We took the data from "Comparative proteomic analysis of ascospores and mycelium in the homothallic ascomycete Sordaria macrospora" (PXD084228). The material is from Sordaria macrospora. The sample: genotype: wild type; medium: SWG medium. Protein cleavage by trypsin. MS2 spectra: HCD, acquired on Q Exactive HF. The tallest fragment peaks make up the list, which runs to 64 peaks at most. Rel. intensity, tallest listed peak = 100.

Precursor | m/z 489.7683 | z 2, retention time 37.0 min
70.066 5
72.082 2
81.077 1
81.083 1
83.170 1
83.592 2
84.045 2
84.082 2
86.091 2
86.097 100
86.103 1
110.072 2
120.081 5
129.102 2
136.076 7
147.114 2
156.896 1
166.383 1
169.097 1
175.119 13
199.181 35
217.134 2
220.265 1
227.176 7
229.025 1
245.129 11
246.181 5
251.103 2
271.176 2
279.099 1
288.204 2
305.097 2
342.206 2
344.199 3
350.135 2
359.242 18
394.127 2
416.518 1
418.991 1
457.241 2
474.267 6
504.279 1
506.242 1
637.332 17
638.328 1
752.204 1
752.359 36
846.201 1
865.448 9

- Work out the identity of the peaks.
  86.097 L/I immonium; 136.076 Y immonium; 175.119 y1; 199.181 a2; 227.176 b2; 251.103 int(DY-CO); 271.176 y2-NH3; 279.099 int(DY); 288.204 y2; 342.206 b3; 350.135 int(YDA); 359.242 y3; 394.127 int(DYD); 457.241 y4-NH3; 474.267 y4; 637.332 y5; 752.359 y6; 865.448 y7

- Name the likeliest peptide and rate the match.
  LLDYDALR
Assignment confidence: secure
Other contenders: none